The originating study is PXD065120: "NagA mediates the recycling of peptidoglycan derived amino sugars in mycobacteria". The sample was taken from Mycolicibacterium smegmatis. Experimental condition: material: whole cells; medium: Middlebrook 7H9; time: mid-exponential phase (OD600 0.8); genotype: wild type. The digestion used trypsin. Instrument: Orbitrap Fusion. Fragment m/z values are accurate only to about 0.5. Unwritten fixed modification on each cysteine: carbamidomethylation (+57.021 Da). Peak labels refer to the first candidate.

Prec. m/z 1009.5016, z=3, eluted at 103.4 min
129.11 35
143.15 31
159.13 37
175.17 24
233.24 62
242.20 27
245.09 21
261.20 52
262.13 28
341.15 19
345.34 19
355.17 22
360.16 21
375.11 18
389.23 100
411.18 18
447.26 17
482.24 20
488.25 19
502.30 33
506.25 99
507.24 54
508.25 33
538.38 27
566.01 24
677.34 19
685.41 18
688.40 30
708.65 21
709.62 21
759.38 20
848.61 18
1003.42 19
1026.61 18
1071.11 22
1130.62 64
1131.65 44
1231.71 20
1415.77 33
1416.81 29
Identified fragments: 175.17 y1 +R, 538.38 y4 +HLL, 685.41 y5 +F, 848.61 y6 +Y, 482.24 y7^2 +N, 1130.62 y9 +PA, 566.01 y9^2, 1231.71 y10 +T, 1415.77 y12 +PS, 708.65 y12^2, 261.20 b2 +FL, 389.23 b3 +Q, 502.30 b4 +L, 688.40 b5 +W, 759.38 b6 +A, 233.24 a2, 159.13 Imm-W, 1131.65 y9 13C, 1416.81 y12 13C
Candidates:
- FLQLWAEGSM[Oxidation]TIAM[Oxidation]PSTPANYFHLLR, probability 99%
Calculated monoisotopic mass: 3025.4830 Da
Precursor error: -0.0 ppm
Share of listed intensity explained: 54%
Cleavages seen: 13 of 25
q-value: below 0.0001
Protein match: Multifunctional 2-oxoglutarate metabolism enzyme (kgd, A0R2B1)